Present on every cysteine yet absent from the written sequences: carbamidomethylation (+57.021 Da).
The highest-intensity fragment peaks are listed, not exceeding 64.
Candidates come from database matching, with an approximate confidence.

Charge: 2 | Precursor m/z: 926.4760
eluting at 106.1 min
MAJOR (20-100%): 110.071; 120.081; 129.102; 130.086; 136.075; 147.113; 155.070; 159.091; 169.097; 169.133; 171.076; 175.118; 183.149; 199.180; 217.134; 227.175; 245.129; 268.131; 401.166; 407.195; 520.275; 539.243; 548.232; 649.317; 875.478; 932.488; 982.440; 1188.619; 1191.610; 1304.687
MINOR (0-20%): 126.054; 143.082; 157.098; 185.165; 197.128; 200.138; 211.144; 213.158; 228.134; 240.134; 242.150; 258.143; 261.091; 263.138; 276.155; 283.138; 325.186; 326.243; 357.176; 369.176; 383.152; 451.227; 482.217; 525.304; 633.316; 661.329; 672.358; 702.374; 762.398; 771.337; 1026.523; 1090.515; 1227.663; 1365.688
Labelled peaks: y1 +K 147.113, y2 +E 276.155, y3 +M 407.195, y4 +I 520.275, y5 +E 649.317, y6 +I 762.398, y7 +L 875.478, y10 +SQT 1191.610, y11 +I 1304.687, b2 +FP 245.129, b5 +STD 548.232, b6 +I 661.329, b10 1090.515, y1-18 129.102, y1-17 130.086, y2-18 258.143, a2 217.134, a6 633.316, internal-PSTD 401.166, Imm-F 120.081
Peptide candidates:
1. FPSTDISQTLIEIMEK | 99%
Mods: none | Elemental formula: C82H134N18O28S | Monoisotopic mass: 1850.9336 Da | Precursor mass error: +2.1 ppm | Matched intensity: 43% | From protein: Dipeptidyl peptidase 3 (412232, A0A7M7TFB4) | Taxon: Apis mellifera | Observed mass: 1850.937 Da

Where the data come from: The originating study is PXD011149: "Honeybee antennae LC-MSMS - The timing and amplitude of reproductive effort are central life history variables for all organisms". The sample analysed here came from Apis mellifera. Enzyme: trypsin. What were the spectra measured on? Q Exactive.